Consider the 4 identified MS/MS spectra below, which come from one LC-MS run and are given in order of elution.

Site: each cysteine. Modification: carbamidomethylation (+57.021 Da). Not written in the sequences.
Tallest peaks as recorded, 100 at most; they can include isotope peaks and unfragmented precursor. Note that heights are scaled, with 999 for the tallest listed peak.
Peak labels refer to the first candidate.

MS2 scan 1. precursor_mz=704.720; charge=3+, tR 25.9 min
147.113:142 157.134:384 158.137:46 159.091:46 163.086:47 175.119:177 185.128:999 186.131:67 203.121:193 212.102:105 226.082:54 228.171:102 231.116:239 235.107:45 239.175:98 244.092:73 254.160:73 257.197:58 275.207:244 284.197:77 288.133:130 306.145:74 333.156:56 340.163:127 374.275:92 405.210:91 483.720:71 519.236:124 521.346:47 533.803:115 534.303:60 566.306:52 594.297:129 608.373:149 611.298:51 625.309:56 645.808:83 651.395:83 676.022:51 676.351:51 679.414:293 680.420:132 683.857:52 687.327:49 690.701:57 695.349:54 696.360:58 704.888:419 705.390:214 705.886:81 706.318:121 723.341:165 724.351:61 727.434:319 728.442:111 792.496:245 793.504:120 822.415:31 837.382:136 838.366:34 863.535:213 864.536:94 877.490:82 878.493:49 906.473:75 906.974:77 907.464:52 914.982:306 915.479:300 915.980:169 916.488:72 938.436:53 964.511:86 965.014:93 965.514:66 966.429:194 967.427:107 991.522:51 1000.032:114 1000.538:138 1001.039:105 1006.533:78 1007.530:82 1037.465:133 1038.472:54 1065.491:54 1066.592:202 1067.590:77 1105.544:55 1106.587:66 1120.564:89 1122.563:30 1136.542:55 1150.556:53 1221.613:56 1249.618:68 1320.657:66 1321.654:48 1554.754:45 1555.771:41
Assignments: 147.113 is y1 | 157.134 is a2 | 158.137 is a2 isotope | 185.128 is b2 | 186.131 is b2 isotope | 212.102 is NP internal | 226.082 is EN-H2O internal | 228.171 is VK internal | 235.107 is SF internal | 244.092 is EN internal | 254.160 is PR internal | 257.197 is y2-H2O | 275.207 is y2 | 284.197 is b3 | 288.133 is ASF-H2O internal | 306.145 is ASF internal | 374.275 is y3 | 405.210 is ASFV internal | 521.346 is y4 | 594.297 is PRNPE internal | 608.373 is y5 | 625.309 is b11++ | 651.395 is b6 | 679.414 is y6 | 680.420 is y6 isotope | 723.341 is PRNPEE internal | 724.351 is PRNPEE internal isotope | 792.496 is y7 | 793.504 is y7 isotope | 863.535 is y8 | 864.536 is y8 isotope | 877.490 is b8 | 878.493 is b8 isotope | 906.473 is y16-NH3++ | 906.974 is y16-NH3++ isotope | 914.982 is y16++ | 915.479 is y16++ isotope | 915.980 is y16++ 2nd isotope | 916.488 is y16++ 3rd isotope | 964.511 is y17++ | 965.014 is y17++ isotope | 965.514 is y17++ 2nd isotope | 991.522 is y18-NH3++ | 1000.032 is y18++ | 1000.538 is y18++ isotope | 1001.039 is y18++ 2nd isotope | 1006.533 is b9 | 1007.530 is b9 isotope | 1120.564 is b10 | 1249.618 is b11 | 1320.657 is b12 | 1321.654 is b12 isotope
Rank 1: IAVPRNPEENEAIASFVKK
Certainty: 0.99
Bonds covered: 15 of 18

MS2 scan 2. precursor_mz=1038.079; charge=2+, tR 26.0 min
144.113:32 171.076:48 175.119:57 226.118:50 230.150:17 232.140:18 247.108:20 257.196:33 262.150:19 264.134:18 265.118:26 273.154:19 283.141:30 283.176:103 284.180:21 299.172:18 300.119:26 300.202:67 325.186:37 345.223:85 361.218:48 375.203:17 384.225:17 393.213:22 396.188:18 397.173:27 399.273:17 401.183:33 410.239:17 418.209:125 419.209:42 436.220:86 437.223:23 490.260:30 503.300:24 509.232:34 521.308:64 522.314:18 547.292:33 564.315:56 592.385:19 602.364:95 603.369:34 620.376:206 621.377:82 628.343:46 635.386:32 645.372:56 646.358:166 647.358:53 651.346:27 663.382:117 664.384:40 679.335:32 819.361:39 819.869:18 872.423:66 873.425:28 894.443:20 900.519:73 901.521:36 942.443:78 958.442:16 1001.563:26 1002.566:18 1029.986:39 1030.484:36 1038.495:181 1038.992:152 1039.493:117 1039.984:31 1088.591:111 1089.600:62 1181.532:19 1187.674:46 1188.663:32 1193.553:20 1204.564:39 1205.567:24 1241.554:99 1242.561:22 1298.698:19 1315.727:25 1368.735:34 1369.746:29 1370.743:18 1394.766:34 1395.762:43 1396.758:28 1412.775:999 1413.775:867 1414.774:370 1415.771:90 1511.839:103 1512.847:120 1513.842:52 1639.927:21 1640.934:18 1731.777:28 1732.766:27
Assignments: 175.119 is y1 | 226.118 is PQ internal | 230.150 is TK internal | 257.196 is KK internal | 262.150 is y2 | 325.186 is VPQ internal | 361.218 is y3 | 418.209 is b3-H2O | 419.209 is b3-H2O isotope | 436.220 is b3 | 437.223 is b3 isotope | 490.260 is y4 | 547.292 is b4-NH3 | 564.315 is b4 | 628.343 is b11-NH3++ | 635.386 is a5 | 645.372 is b5-H2O | 646.358 is b5-NH3 | 647.358 is b5-NH3 isotope | 663.382 is b5 | 664.384 is b5 isotope | 900.519 is y8 | 901.521 is y8 isotope | 1001.563 is y9 | 1002.566 is y9 isotope | 1088.591 is y10 | 1089.600 is y10 isotope | 1187.674 is y11 | 1298.698 is y12-NH3 | 1315.727 is y12 | 1394.766 is y13-H2O | 1395.762 is y13-NH3 | 1396.758 is y13-NH3 isotope | 1412.775 is y13 | 1413.775 is y13 isotope | 1414.774 is y13 2nd isotope | 1415.771 is y13 3rd isotope | 1511.839 is y14 | 1512.847 is y14 isotope | 1513.842 is y14 2nd isotope | 1639.927 is y15 | 1640.934 is y15 isotope
Rank 1: (+43.01)-YTKKVPQVSTPTLVEVSR
Certainty: 0.98
Bonds covered: 12 of 17

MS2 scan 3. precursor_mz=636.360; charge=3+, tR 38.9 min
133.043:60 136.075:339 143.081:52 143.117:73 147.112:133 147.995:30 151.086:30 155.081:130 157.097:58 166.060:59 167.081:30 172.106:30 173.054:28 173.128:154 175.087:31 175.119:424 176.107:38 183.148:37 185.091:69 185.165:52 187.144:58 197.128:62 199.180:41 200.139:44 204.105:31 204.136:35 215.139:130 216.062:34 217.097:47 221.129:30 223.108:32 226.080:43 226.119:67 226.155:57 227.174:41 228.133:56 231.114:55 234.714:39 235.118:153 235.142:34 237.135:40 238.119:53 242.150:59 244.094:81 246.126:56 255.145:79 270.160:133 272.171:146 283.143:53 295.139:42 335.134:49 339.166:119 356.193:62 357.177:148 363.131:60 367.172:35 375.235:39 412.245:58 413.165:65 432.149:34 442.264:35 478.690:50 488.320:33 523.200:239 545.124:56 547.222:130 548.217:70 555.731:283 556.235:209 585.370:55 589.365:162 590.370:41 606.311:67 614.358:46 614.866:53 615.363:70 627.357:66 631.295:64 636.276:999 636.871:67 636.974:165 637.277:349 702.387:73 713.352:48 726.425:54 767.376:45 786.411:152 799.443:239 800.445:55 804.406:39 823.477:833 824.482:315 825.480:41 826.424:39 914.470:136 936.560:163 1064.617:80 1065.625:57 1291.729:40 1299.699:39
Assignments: 172.106 is b1 | 175.119 is y1 | 235.142 is b4-H2O++ | 255.145 is b2-H2O | 356.193 is b3-H2O | 357.177 is b3-NH3 | 375.235 is y3 | 412.245 is y7++ | 488.320 is y4 | 589.365 is y5 | 590.370 is y5 isotope | 702.387 is y12-NH3++ | 713.352 is b6-NH3 | 726.425 is y6 | 823.477 is y7 | 824.482 is y7 isotope | 825.480 is y7 2nd isotope | 826.424 is b7-NH3 | 936.560 is y8 | 1064.617 is y9 | 1065.625 is y9 isotope
Rank 1: (+43.01)-KTTIENIQLPHTLLSR
Certainty: 0.99
Bonds covered: 9 of 15

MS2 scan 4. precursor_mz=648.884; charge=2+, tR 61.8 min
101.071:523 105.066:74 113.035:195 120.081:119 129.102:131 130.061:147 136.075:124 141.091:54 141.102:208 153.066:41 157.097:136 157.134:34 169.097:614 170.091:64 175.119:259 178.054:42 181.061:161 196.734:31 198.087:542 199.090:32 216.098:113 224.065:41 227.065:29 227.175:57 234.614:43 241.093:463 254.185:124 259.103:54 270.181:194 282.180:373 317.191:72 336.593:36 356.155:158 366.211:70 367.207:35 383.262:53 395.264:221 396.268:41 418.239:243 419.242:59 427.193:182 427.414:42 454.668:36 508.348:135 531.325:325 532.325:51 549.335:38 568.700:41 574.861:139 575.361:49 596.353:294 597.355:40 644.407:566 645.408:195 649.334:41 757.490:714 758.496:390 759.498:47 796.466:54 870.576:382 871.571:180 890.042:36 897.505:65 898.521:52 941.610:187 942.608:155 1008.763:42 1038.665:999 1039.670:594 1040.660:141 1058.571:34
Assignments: 101.071 is immonium Q | 141.102 is PA-CO internal | 169.097 is PA internal | 175.119 is y1 | 227.175 is IL internal | 241.093 is b2-H2O | 259.103 is b2 | 282.180 is PAI internal | 317.191 is y3 | 356.155 is b3 | 395.264 is PAIL internal | 396.268 is PAIL internal isotope | 418.239 is y4 | 419.242 is y4 isotope | 427.193 is b4 | 508.348 is PAILL internal | 531.325 is y5 | 532.325 is y5 isotope | 574.861 is y11-H2O++ | 575.361 is y11-H2O++ isotope | 644.407 is y6 | 645.408 is y6 isotope | 757.490 is y7 | 758.496 is y7 isotope | 759.498 is y7 2nd isotope | 870.576 is y8 | 871.571 is y8 isotope | 941.610 is y9 | 942.608 is y9 isotope | 1038.665 is y10 | 1039.670 is y10 isotope
Rank 1: (+43.01)-SQPAILLLTAAR
Certainty: 0.99
Bonds covered: 9 of 11

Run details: Sample from Homo sapiens. Experimental condition: material: lung tissue; clinical group: lung squamous cell carcinoma tumor; method: label-free LC-MS/MS, Q Exactive, basic reversed-phase fractionation; fraction: bRPLC fraction 11. Digest: trypsin. Peptides were fragmented with HCD.